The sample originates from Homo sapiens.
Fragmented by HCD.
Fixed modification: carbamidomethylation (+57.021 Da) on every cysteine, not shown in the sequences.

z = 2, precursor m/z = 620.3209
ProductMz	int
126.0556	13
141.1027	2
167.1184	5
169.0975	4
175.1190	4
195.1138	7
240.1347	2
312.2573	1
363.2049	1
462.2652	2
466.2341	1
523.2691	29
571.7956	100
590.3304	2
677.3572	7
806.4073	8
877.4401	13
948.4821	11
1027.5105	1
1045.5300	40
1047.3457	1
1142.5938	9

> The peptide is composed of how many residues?
The peptide is 12 residues long.

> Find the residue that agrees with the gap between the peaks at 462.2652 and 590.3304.
Subtraction gives 128.0652, which matches the residue mass of glutamine (Q) (128.0586).

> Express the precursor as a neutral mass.
Evaluating 2 × (m/z − 1.00728) gives 1238.627 Da.

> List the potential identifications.
1) PPPAAESQSSLR (confident, 99%)

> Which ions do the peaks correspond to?
141.1027 internal PA-CO, 167.1184 a(2), 169.0975 internal PA, 175.1190 y(1), 195.1138 b(2), 240.1347 internal PAA, 363.2049 b(4), 462.2652 y(4), 466.2341 y(9)-NH3++, 523.2691 y(10)++, 571.7956 y(11)++, 590.3304 y(5), 677.3572 y(6), 806.4073 y(7), 877.4401 y(8), 948.4821 y(9), 1027.5105 y(10)-H2O, 1045.5300 y(10), 1142.5938 y(11)

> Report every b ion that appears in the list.
b2 and b4.

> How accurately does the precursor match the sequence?
The deviation from the calculated m/z of 620.3200 is +1.4 ppm.

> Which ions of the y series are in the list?
y1, y4, y5, y6, y7, y8, y9, y10 and y11.

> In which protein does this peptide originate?
Band 4.1-like protein 2 (EPB41L2, O43491), residues 49 to 60.